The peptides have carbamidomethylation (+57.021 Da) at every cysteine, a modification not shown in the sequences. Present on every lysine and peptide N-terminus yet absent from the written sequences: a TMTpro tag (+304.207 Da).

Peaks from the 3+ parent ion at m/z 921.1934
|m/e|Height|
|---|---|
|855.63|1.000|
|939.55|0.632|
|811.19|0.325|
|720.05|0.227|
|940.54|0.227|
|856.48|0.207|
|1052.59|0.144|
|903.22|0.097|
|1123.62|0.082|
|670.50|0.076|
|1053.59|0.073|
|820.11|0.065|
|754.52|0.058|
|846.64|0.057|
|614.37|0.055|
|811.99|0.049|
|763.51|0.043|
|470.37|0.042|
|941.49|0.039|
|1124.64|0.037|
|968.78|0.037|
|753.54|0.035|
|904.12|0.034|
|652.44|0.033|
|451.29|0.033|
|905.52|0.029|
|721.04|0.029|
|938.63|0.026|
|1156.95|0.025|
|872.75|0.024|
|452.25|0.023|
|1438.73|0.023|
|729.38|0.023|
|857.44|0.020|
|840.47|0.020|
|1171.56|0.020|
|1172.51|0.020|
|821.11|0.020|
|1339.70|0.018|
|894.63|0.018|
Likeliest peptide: FSITSQSGGGLVSLALPLDYK
Certainty: 99%
Elemental formula: C114[13C]14H207N25[15N]4O37
Calculated mass: 2760.5559 Da
Precursor mass error: +0.9 ppm
Cleavages seen: 12 of 20
Protein: Cadherin EGF LAG seven-pass G-type receptor 2 (CELSR2, Q9HCU4)
Protein positions: 656-676
Protein's organism: Homo sapiens
Order not fixed by the main ion series: F1-I3, Q6-L11, P17-L18
Marked peaks:
451.29: y1
470.37: y5 2+
614.37: y2
652.44: b3
670.50: b11 2+
720.05: b12 2+
729.38: y3
753.54: b4
754.52: b13-H2O 2+
763.51: b13 2+
811.19: b14-H2O 2+
820.11: b14 2+
840.47: b5
846.64: b15-H2O 2+
855.63: b15 2+
903.22: b16-H2O 2+
939.55: y5
1052.59: y6
1053.59: y6 iso1
1123.62: y7
1124.64: y7 iso1
1339.70: b11
1438.73: b12

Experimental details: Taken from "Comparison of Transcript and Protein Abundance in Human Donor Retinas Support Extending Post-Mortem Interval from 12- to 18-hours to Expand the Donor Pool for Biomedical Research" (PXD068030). organism=Homo sapiens. Proteolytic enzyme: trypsin. Fragmentation was carried out by CID, with Orbitrap Eclipse as the instrument. Fragment m/z values are accurate only to about 0.5.